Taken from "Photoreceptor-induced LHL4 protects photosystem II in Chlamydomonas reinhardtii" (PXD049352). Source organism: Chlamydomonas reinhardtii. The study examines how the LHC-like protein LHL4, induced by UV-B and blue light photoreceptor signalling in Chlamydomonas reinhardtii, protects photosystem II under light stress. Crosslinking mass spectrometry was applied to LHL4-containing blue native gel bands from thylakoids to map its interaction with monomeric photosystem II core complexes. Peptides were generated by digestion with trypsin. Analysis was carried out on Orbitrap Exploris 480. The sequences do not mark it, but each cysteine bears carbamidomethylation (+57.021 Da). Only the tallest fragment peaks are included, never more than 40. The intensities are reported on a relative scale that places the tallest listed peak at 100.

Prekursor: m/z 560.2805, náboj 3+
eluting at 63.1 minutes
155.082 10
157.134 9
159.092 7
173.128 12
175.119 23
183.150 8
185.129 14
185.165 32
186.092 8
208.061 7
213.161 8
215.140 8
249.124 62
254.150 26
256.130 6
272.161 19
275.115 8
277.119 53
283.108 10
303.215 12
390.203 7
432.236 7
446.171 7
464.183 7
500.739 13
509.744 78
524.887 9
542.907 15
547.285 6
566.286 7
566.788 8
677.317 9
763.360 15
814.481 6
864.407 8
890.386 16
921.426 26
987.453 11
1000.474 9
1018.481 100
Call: FELASLPGTSEEDRK
Match probability: 0.99
PTMs: none
Elemental formula: C72H115N19O27
Calculated monoisotopic mass: 1677.8210 Da
Backbone bonds with an ion: 9 of 14
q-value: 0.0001
Protein: NADH:ubiquinone reductase (non-electrogenic) (CHLRE_05g232200v5, A0A2K3DS00)
Precursor neutral mass: 1677.820 Da
Ions assigned: 303.215 [y(2)] | 547.285 [y(4)] | 763.360 [y(6)] | 864.407 [y(7)] | 921.426 [y(8)] | 1018.481 [y(9)] | 509.744 [y(9)^2+] | 566.286 [y(10)^2+] | 277.119 [b(2)] | 390.203 [b(3)] | 1000.474 [y(9)-18] | 500.739 [y(9)-18^2+] | 249.124 [a(2)] | 155.082 [internal-PG] | 157.134 [internal-LA-28] | 185.129 [internal-LA] | 254.150 [internal-LAS-18] | 256.130 [internal-PGT] | 272.161 [internal-LAS] | 566.788 [y(10)^2+ M+1]